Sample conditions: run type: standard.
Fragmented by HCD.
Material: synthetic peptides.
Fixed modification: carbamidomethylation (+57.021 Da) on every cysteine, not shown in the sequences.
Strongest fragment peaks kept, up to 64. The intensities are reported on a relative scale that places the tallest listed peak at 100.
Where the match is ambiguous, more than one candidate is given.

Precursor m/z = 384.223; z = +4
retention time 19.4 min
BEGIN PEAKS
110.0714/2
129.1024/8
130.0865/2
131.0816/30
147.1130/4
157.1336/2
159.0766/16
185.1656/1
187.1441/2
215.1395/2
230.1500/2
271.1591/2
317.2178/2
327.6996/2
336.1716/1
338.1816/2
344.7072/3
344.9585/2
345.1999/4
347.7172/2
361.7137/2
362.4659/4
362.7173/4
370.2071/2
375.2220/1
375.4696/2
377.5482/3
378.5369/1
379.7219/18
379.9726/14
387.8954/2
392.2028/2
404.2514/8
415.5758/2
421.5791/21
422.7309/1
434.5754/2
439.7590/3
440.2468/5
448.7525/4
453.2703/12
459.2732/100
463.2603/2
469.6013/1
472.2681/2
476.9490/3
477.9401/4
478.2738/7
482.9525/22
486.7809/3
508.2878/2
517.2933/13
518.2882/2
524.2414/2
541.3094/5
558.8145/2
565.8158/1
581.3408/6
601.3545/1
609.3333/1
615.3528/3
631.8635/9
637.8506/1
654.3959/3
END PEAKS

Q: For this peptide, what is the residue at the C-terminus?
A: That is lysine (K).

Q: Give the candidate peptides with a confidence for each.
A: SALTKHEIIHSGIK, probability 0.99

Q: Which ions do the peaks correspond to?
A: [(110.0714, "imm. H"), (129.1024, "y1-H2O"), (130.0865, "y1-NH3"), (131.0816, "a2"), (147.1130, "y1"), (159.0766, "b2"), (187.1441, "LT-CO internal"), (215.1395, "LT internal"), (230.1500, "TK internal"), (271.1591, "y5++"), (317.2178, "y3"), (327.6996, "y6++"), (338.1816, "IHS internal"), (344.7072, "y12++++"), (344.9585, "y12++++ isotope"), (345.1999, "y9+++"), (362.4659, "y13++++"), (362.7173, "y13++++ isotope"), (377.5482, "b10+++"), (379.7219, "p-H2O++++"), (379.9726, "p-NH3++++"), (387.8954, "y10+++"), (404.2514, "y4"), (421.5791, "y11+++"), (439.7590, "y8-H2O++"), (440.2468, "y8-NH3++"), (459.2732, "y12+++"), (463.2603, "b13+++"), (482.9525, "y13+++"), (508.2878, "y9-H2O++"), (517.2933, "y9++"), (541.3094, "y5"), (565.8158, "b10++"), (581.3408, "y10++"), (609.3333, "b11++"), (631.8635, "y11++"), (637.8506, "b12++"), (654.3959, "y6")]